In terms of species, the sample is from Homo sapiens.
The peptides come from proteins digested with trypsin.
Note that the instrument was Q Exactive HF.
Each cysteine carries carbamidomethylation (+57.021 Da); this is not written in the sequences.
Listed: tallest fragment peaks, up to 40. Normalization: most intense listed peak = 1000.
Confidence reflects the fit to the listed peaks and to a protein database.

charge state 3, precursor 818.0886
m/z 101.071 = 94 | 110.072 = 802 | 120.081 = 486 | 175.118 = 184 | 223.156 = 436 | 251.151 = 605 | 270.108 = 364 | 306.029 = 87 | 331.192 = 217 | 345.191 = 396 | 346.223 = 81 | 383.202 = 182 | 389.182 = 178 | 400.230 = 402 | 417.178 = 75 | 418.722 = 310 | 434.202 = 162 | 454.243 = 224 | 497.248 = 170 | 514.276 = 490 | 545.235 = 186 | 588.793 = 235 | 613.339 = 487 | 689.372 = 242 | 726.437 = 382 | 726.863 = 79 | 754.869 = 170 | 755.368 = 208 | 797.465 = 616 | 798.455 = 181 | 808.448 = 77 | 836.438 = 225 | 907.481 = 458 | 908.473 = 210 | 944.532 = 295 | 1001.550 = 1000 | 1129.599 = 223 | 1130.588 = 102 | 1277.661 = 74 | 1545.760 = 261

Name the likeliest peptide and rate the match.
HLISTHFAPGDFQGFALVNPQR
Reliability: 0.99

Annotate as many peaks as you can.
y9 at 1001.550; imm(H) at 110.072; y7 at 797.465; b2 at 251.151; y4 at 514.276; y5 at 613.339; imm(F) at 120.081; b8 at 907.481; a2 at 223.156; y3 at 400.230; b6++ at 345.191; y6 at 726.437; PGD internal at 270.108; b7++ at 418.722; y8 at 944.532; y14 at 1545.760; b6 at 689.372; b11++ at 588.793; b7 at 836.438; b8++ at 454.243; y10 at 1129.599; b14++ M+1 at 755.368; PGDFQ internal at 545.235; y1 at 175.118; y3-NH3 at 383.202; b14++ at 754.869; y4-NH3 at 497.248; b21-H2O++ at 1130.588; imm(Q) at 101.071; b3-H2O at 346.223; a7 at 808.448; PGDF internal at 417.178

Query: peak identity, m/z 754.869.
The signal at m/z 754.869 is annotated b14++: the first 14 residues (HLISTHFAPGDFQG), charge 2+.